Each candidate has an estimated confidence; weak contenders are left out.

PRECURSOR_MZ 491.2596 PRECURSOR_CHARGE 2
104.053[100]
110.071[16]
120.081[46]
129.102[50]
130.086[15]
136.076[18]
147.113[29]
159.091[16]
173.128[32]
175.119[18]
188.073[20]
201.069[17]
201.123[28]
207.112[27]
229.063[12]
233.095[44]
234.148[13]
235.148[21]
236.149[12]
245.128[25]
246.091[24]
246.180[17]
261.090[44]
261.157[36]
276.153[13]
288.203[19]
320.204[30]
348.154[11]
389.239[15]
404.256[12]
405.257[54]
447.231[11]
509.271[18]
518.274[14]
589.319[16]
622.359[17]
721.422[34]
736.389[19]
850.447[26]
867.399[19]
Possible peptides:
1. MEVINTFK	0.99
Modified residues: none; Intensity explained: 39%; Cleavages seen: 4 of 7; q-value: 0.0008; Neutral mass: 980.505 Da; Order not shown by the fragments: M1-E2, N5-F7
Ions assigned: 104.05 -> imm. M, 120.08 -> imm. F, 129.10 -> y1-H2O, 130.09 -> y1-NH3, 147.11 -> y1, 233.10 -> a2, 261.09 -> b2, 509.27 -> y4, 622.36 -> y5, 721.42 -> y6

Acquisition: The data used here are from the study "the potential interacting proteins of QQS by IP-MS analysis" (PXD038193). The sample was sourced from Arabidopsis thaliana. Experimental condition: material: anthers; time: flower stage 12-15; genotype: QQS overexpression (35S:QQS-GFP); extract: anti-GFP immunoprecipitation. Digested with trypsin. The instrument was LTQ, and the fragmentation method was HCD.